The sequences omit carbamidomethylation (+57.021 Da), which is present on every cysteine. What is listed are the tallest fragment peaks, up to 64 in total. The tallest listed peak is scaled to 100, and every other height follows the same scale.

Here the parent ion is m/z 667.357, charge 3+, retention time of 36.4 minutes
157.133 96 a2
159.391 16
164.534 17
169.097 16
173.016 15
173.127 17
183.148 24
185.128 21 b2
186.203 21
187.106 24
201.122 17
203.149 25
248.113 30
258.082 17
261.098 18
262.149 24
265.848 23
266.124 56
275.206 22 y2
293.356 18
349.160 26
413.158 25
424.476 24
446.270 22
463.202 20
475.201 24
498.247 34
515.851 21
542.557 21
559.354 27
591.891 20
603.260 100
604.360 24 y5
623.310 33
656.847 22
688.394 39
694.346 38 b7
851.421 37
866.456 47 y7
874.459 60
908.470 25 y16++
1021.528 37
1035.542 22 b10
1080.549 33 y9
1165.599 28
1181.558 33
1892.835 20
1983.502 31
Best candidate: AISLGHDLIDVDFESIKK
Est. probability: 90%
Mods: none | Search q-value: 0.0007 | Source protein: Class I SAM-dependent methyltransferase (Fjoh_0339, A5FN54) | Residues: 88-105 | Protein's organism: Flavobacterium johnsoniae | Neutral mass: 1999.049 Da

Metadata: Sample source (organism): Flavobacterium johnsoniae UW101. The sample: strain: UW101; material: soluble fraction; extract: SDS-PAGE gel bands, trypsin digest. Cleavage enzyme: trypsin. Tandem mass spectra were obtained on Orbitrap Fusion Lumos.